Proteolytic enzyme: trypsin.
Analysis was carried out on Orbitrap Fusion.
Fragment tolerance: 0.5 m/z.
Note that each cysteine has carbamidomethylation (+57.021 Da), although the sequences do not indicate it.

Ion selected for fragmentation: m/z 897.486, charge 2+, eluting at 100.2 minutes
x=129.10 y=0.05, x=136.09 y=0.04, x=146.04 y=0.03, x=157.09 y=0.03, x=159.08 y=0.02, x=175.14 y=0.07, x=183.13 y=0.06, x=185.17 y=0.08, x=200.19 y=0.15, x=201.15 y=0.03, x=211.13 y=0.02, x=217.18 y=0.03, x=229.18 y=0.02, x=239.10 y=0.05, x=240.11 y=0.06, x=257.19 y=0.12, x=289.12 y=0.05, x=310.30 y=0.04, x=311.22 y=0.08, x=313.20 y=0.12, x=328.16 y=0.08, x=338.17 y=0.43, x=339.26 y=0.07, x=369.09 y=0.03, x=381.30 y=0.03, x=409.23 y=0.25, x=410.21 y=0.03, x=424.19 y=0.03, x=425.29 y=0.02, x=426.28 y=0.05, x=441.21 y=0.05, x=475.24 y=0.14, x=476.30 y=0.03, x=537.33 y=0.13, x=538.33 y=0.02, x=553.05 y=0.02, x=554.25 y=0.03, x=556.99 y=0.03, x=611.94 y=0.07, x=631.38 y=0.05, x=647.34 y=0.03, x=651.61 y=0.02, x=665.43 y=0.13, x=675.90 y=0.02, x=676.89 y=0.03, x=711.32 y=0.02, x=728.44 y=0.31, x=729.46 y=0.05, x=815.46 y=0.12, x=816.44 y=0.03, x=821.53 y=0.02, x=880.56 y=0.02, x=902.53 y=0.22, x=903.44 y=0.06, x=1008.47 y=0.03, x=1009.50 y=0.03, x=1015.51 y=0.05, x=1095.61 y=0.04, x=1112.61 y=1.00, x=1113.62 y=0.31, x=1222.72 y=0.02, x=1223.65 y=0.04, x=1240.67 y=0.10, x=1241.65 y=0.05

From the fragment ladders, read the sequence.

The precursor, m/z 897.486 with charge state 2+, has neutral mass 1792.957 Da.

y ladder from the C-terminus, baseline water + proton = 19.018:
y1 175.14: +156.12 = R
y2 289.12: +113.98 = N
y3 475.24: +186.12 = W
y 631.38: +156.14 = maybe R, or G + V; order not shown
y 728.44: +97.06 = P
y 815.46: +87.02 = S
y 902.53: +87.07 = S
y 1015.51: +112.98 = L/I
y 1112.61: +97.10 = P
y 1240.67: +128.06 = K/Q
Interval from the last y ion to the full peptide (MH+): 553.29 = a stretch that the mass alone does not identify

b series (read from the N-terminus; start 1.007, a proton):
b 426.28: +425.27 = a stretch that the mass alone does not identify
b 554.25: +127.97 = K/Q

That gives [425.27](K/Q)(K/Q)PLSSP[156.14]WNR; these steps do not settle the rest. Any L could be I.

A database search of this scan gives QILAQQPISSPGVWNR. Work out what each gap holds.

425.27: QILA, 425.264 by calculation
156.14: GV, 156.090 by calculation
Its calculated mass is 1792.958 Da, and the precursor gives 1792.957.

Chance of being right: 0.99
Labelled peaks: 175.14 (y1) | 289.12 (y2) | 475.24 (y3) | 631.38 (y5) | 728.44 (y6) | 815.46 (y7) | 902.53 (y8) | 1015.51 (y9) | 1112.61 (y10) | 556.99 (y10++) | 1240.67 (y11) | 426.28 (b4) | 554.25 (b5) | 157.09 (y1-H2O) | 1095.61 (y10-NH3) | 1222.72 (y11-H2O) | 1223.65 (y11-NH3) | 338.17 (b3-NH3) | 409.23 (b4-NH3) | 537.33 (b5-NH3) | 665.43 (b6-NH3) | 159.08 (immonium W) | 410.21 (b4-NH3 13C) | 476.30 (y3 13C) | 538.33 (b5-NH3 13C) | 729.46 (y6 13C) | 816.44 (y7 13C) | 903.44 (y8 13C) | 1113.62 (y10 13C) | 1241.65 (y11 13C)